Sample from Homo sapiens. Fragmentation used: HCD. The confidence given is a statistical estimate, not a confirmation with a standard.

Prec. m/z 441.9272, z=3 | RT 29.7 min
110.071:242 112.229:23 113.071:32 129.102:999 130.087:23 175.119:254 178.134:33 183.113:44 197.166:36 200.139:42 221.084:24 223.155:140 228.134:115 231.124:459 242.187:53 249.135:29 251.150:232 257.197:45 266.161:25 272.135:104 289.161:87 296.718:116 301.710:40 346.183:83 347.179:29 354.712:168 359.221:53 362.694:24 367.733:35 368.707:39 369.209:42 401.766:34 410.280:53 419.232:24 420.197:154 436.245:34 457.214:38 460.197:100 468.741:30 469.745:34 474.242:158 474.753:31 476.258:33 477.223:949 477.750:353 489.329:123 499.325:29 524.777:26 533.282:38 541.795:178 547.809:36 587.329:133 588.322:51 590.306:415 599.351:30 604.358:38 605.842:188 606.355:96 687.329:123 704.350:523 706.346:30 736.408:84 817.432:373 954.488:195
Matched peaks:
y1	175.119
y2	289.161
y3	420.197
y4	477.223
y5	590.306
y6	704.350
y7	817.432
y8	954.488
y8^2+	477.750
y9^2+	541.795
b2	242.187
b6^2+	367.733
y2-NH3	272.135
y4-NH3	460.197
y6-NH3	687.329
y9-NH3^2+	533.282
b4-H2O	489.329
b5-H2O^2+	301.710
b6-NH3^2+	359.221
precursor-NH3^3+	436.245
internal LN-CO	200.139
internal HL-CO	223.155
internal LN	228.134
internal HL	251.150
internal KH	266.161
immonium H	110.071
Rank 1: KLKHLNLGMNR
Assignment confidence: almost certain
Molecular formula: C57H102N20O14S
Calculated monoisotopic mass: 1322.7605 Da
Cleavages seen: 9 of 10
From protein: Ras suppressor protein 1 (RSU1, Q15404)
Protein positions: 87-97
Organism: Homo sapiens
Observed mass: 1322.760 Da
Stretches of unproven order: K1-L2